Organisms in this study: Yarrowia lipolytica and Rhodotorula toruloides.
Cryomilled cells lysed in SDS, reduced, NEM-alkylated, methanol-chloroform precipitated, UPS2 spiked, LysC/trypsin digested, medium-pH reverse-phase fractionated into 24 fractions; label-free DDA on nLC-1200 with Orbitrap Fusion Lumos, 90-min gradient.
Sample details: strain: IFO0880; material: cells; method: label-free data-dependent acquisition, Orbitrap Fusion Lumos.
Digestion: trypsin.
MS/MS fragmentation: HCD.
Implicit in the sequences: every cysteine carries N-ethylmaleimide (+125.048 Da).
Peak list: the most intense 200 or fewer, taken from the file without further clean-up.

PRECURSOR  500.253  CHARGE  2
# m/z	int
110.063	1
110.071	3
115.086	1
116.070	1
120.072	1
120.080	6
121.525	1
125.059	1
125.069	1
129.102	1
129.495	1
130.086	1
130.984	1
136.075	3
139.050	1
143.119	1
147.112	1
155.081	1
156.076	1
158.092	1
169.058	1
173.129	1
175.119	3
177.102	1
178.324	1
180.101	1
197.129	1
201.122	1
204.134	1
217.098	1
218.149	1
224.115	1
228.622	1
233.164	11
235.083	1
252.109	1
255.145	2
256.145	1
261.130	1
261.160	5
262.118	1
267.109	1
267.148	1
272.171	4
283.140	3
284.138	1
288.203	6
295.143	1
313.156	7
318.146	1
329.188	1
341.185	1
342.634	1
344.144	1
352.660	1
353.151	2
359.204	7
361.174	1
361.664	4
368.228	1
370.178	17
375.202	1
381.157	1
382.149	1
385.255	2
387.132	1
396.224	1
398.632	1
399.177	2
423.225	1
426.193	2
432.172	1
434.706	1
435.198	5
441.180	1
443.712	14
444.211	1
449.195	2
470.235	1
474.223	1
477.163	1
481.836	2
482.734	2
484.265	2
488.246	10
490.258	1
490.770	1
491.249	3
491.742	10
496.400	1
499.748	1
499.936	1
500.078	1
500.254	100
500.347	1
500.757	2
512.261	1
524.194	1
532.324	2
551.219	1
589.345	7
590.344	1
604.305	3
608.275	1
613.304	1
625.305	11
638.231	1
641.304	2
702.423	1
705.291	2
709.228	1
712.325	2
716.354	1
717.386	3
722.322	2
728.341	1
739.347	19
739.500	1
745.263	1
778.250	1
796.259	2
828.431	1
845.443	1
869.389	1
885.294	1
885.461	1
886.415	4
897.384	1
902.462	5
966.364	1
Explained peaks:
y1	175.119
y2	272.171
y3	359.204
y4	488.246
y5	625.305
y5++	313.156
y6	739.347
y6++	370.178
y7	886.415
y7++	443.712
b2	261.160
b3	375.202
b4	512.261
b5	641.304
b6	728.341
y1-NH3	158.092
y2-NH3	255.145
y4-H2O	470.235
y5-NH3	608.275
y6-NH3	722.322
y6-H2O++	361.174
y6-NH3++	361.664
y7-NH3	869.389
y7-H2O++	434.706
y7-NH3++	435.198
a2	233.164
a4	484.265
a5	613.304
parent-H2O++	491.249
parent-NH3++	491.742
parent++	500.254
int NH-CO	224.115
int NH	252.109
int FN	262.118
int HE	267.109
int FNH	399.177
Imm-H	110.071
Imm-F	120.080
y7++ 13C	444.211
parent++ 13C	500.757
Putative peptide: LFNHESPR - 0.99
Mods: none
Calculated monoisotopic mass: 998.4934 Da
Bonds covered: 7 of 7
Precursor neutral mass: 998.491 Da
Peptide ends: one end was not made by the enzyme
Order not shown by the fragments: none